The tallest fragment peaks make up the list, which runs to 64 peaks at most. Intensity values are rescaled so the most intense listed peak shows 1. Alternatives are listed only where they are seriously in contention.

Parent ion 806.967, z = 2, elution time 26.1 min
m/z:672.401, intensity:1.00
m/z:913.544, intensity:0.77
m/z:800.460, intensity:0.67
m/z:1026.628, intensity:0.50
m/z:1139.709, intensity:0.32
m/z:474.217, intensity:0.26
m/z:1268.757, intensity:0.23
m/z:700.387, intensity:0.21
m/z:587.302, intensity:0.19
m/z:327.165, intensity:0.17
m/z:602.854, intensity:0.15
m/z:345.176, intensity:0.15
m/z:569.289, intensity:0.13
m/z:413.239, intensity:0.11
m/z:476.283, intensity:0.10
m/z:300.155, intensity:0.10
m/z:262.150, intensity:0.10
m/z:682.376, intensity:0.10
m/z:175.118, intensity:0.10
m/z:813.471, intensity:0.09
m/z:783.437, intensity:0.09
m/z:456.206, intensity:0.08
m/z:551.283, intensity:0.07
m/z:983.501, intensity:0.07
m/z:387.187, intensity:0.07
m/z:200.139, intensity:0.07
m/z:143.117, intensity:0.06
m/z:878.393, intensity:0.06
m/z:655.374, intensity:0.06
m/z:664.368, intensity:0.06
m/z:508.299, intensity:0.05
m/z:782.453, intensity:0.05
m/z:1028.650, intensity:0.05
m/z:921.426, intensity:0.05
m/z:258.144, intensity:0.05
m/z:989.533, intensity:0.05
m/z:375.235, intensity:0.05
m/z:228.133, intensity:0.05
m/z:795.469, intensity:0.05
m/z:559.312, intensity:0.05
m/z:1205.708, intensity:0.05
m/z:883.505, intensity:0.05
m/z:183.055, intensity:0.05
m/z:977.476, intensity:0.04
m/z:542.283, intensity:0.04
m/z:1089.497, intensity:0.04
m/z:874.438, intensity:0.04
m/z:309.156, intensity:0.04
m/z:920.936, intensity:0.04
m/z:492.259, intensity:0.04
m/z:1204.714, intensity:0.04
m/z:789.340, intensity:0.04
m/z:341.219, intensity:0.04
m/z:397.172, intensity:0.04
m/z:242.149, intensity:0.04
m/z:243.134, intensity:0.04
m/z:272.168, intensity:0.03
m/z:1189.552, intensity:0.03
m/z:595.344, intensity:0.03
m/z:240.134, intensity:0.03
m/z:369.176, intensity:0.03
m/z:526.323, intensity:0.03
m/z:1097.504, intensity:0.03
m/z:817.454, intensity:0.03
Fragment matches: y1 +R (175.118), y2 +S (262.150), y3 +I (375.235), y4 +T (476.283), y6 +PV (672.401), y7 +Q (800.460), y8 +L (913.544), y9 +L (1026.628), y10 +L (1139.709), y11 +E (1268.757), b3 +(+42.01)-SSK (345.176), b4 +E (474.217), b5 +L (587.302), b6 +L (700.387), b7 +L (813.471), y6-NH3 (655.374), y7-H2O (782.453), y7-NH3 (783.437), b3-H2O (327.165), b4-H2O (456.206), b5-H2O (569.289), b6-H2O (682.376), internal KE-H2O (240.134), internal LQ (242.149), internal EL (243.134), internal KE (258.144)
Possible identities:
1. (+42.01)-SSKELLLQPVTISR, high, 98%
Calculated monoisotopic mass: 1611.9196 Da
Intensity explained: 74%
Backbone bonds with an ion: 10 of 13
Protein match: Actin-related protein 2/3 complex subunit 4 (ARPC4, P59998)
Protein's organism: Homo sapiens

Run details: Sampled organism(s): Homo sapiens. The sample: run type: fraction series; strain: Jurkat; material: cell lysate; extract: ubiquitinated peptides (COFRADIC enrichment); method: Q Exactive. The proteins had been digested by trypsin. Fragmentation technique: HCD.